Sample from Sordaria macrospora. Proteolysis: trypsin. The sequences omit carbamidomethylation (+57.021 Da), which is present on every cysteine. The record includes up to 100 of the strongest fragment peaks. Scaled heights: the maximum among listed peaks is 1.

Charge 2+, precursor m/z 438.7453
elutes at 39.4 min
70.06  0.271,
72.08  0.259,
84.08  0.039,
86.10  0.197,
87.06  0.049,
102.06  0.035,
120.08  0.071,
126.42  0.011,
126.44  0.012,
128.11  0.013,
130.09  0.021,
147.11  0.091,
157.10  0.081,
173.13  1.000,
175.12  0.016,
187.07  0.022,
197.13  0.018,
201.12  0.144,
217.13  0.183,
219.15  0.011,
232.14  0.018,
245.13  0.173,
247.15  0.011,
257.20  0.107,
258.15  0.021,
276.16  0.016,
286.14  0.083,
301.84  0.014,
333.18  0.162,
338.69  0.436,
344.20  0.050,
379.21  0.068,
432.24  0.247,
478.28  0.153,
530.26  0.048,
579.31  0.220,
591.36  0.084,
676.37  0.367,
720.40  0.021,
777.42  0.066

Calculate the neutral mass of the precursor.
Result 875.476 Da; calc: (m/z − 1.00728) × 2.

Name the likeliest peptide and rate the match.
SLPFVGEK [0.99]

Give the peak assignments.
70.06 (Imm-P) | 72.08 (Imm-V) | 84.08 (Imm-K-NH3) | 86.10 (Imm-L/I) | 102.06 (Imm-E) | 120.08 (Imm-F) | 130.09 (y1-NH3) | 147.11 (y1) | 157.10 (internal VG) | 173.13 (a2) | 187.07 (internal GE) | 201.12 (b2) | 217.13 (internal PF-CO) | 219.15 (internal FV-CO) | 245.13 (internal PF) | 247.15 (internal FV) | 258.15 (y2-H2O) | 276.16 (y2) | 286.14 (internal VGE) | 333.18 (y3) | 338.69 (y6++) | 344.20 (internal PFV) | 432.24 (y4) | 530.26 (internal PFVGE) | 579.31 (y5) | 676.37 (y6)

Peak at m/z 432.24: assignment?
mz=432.24; ion=y4; description=the last 4 residues (VGEK), charge 1+

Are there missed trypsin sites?
Zero missed sites.

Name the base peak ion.
For m/z 173.13, the assignment is a2: the first 2 residues (SL), charge 1+, minus CO.

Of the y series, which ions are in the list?
y1, y2, y3, y4, y5 and y6.